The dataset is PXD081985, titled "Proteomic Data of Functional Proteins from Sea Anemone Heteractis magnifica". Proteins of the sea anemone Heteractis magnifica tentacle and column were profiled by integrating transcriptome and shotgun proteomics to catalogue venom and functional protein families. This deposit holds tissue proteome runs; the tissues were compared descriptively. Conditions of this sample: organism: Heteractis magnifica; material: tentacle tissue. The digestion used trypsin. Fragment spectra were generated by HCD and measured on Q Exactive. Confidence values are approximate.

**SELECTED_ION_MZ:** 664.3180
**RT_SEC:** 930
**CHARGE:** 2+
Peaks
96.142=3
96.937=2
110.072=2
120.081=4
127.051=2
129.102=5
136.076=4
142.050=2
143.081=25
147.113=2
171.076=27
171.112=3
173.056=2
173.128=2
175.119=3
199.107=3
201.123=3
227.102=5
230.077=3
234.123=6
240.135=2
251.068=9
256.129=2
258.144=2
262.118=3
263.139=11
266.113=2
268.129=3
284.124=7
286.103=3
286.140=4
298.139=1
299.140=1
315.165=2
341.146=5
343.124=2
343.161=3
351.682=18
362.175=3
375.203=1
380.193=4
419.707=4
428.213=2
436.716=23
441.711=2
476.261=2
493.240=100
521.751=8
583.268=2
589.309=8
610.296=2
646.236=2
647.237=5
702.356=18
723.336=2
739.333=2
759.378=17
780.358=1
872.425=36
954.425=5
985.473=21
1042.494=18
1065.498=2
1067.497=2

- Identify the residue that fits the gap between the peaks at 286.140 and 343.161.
  Between the peaks lies a gap of 57.021, matching glycine (G), for which the residue mass is 57.021.

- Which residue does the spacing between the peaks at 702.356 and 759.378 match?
  Observed difference: 57.022. Matching residue: glycine (G). Residue mass: 57.021.

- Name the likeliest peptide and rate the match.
  GEVGP[Oxidation]P[Oxidation]GP[Oxidation]AGSAGAR, probability 90%

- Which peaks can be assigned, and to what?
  [(143.081, "internal GP[Oxidation]-CO"), (171.076, "internal GP[Oxidation]"), (175.119, "y1"), (199.107, "internal P[Oxidation]P[Oxidation]-CO"), (227.102, "internal P[Oxidation]P[Oxidation]"), (258.144, "a3"), (268.129, "b3-H2O"), (284.124, "internal GP[Oxidation]P[Oxidation]"), (286.140, "b3"), (315.165, "a4"), (341.146, "internal GP[Oxidation]P[Oxidation]G"), (343.161, "b4"), (351.682, "y8(2+)"), (380.193, "y9(2+)"), (436.716, "y10(2+)"), (493.240, "y11(2+)"), (521.751, "y12(2+)"), (589.309, "y7"), (702.356, "y8"), (739.333, "b8"), (759.378, "y9"), (872.425, "y10"), (954.425, "b11"), (985.473, "y11"), (1042.494, "y12")]

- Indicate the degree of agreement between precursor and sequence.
  Theoretical m/z 664.3155; mass error +3.8 ppm.

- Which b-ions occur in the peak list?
  b3, b4, b8 and b11.

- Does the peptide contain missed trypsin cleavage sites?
  None present.